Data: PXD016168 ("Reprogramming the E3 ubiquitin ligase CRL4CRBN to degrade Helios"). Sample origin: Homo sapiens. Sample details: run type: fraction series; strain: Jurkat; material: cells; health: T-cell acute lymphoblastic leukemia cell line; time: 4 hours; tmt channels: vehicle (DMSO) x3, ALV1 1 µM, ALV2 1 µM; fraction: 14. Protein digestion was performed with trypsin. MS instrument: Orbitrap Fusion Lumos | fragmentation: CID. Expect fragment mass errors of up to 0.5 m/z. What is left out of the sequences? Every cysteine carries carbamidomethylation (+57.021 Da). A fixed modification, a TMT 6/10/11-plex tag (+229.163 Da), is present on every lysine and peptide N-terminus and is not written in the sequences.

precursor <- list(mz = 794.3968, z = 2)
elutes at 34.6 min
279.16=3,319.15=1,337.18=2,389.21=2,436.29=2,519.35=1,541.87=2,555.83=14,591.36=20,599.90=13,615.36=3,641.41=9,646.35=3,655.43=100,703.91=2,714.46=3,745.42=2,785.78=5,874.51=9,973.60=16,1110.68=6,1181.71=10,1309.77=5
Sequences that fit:
- TTSPEEVHAQPY - high
Modifications: only the fixed ones | Theoretical neutral mass: 1586.7779 Da | Mass error: +0.7 ppm | Explained intensity: 85% | Bond coverage: 7 of 11 | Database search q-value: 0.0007 | Source protein: Ubiquitin carboxyl-terminal hydrolase 11 (USP11, P51784) | Protein positions: 731-742 | Protein's organism: Homo sapiens | Observed mass: 1586.779 Da | Order not fixed by the main ion series: T1-S3, P4-E5, P11-Y12
Peak annotations: 279.16 (y2); 615.36 (y5); 714.46 (y6); 519.35 (b3); 745.42 (b5); 874.51 (b6); 973.60 (b7); 1110.68 (b8); 555.83 (b8(2+)); 1181.71 (b9); 591.36 (b9(2+)); 1309.77 (b10); 655.43 (b10(2+)); 389.21 (y3-18); 646.35 (b10-18(2+))